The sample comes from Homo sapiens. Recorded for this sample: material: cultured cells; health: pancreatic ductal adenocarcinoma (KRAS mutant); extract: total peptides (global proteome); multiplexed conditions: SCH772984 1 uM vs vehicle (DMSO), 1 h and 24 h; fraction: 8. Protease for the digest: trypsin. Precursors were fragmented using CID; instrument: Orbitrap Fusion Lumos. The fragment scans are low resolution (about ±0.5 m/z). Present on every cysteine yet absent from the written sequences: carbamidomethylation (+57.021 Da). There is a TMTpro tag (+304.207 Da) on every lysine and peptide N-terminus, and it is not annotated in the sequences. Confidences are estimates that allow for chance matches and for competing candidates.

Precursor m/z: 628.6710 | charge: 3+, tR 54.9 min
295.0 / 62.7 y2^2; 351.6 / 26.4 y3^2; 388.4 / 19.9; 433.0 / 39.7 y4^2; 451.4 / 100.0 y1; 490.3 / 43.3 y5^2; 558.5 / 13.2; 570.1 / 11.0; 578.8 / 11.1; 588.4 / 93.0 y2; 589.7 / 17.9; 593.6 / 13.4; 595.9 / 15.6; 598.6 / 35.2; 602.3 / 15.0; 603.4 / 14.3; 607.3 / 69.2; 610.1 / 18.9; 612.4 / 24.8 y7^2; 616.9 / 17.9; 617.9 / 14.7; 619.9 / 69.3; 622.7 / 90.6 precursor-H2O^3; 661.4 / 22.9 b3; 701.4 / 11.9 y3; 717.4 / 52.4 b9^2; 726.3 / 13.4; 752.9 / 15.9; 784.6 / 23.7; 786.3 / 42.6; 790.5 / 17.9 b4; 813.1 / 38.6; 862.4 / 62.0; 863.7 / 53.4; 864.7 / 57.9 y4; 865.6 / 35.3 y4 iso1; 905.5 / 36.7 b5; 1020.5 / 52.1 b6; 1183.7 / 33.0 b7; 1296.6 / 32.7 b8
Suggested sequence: NLEEDDYLHK
P(correct): 0.99
Also possible: none found
Modified residues: only the fixed ones
Monoisotopic mass: 1882.9922 Da
Precursor error: -0.5 ppm
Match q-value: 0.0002
Neutral mass: 1882.991 Da
Order taken from the database: N1-E3